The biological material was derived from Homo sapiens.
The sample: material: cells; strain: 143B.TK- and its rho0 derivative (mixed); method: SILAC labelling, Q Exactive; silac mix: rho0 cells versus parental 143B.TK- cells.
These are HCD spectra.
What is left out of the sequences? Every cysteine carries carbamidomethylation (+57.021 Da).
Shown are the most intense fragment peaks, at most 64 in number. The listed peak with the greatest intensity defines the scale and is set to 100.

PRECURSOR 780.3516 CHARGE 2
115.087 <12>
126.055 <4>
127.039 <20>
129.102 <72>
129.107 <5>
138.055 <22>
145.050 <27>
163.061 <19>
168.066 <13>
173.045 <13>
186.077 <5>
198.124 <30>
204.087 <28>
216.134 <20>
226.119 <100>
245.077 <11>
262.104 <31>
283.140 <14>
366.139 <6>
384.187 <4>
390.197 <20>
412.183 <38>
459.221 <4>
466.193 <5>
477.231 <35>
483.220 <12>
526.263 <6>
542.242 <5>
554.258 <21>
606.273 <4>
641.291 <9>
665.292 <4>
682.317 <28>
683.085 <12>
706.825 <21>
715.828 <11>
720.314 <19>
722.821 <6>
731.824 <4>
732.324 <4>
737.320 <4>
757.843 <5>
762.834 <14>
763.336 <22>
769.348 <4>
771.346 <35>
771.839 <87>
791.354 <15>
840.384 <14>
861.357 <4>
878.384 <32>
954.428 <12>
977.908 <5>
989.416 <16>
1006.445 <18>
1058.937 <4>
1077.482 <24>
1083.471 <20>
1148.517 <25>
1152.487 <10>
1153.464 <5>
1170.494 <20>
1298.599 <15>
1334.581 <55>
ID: PQGEAAQSANESKNE (0.99)
Modifications: none; Elemental formula: C61H98N20O28; Calculated monoisotopic mass: 1558.6859 Da; Precursor mass error: +1.7 ppm; Matched intensity: 72%; Protein match: Ligand-dependent corepressor (LCOR, Q96JN0); Taxon: Homo sapiens; Stretches of unproven order: none
Peaks accounted for: {"226.119": "b2", "771.839": "prec-NH3 2+", "1334.581": "y13", "412.183": "b4", "477.231": "y4", "771.346": "prec-H2O 2+", "878.384": "y8", "262.104": "y2", "198.124": "a2", "682.317": "b7", "1148.517": "y11", "1077.482": "y10", "706.825": "b14 2+", "554.258": "b6", "216.134": "int SK", "1083.471": "b11", "390.197": "y3", "1170.494": "b12", "720.314": "y6", "1006.445": "y9", "989.416": "y9-NH3", "1298.599": "b13", "791.354": "y7", "283.140": "b3", "840.384": "b9", "483.220": "b5", "954.428": "b10", "245.077": "y2-NH3", "1152.487": "b12-H2O", "641.291": "b13-NH3 2+", "722.821": "y14-H2O 2+", "526.263": "a6", "466.193": "b5-NH3", "732.324": "y14 2+ isotope", "384.187": "a4", "731.824": "y14 2+", "459.221": "y4-H2O", "861.357": "y8-NH3", "769.348": "b8", "606.273": "y5", "665.292": "b7-NH3"}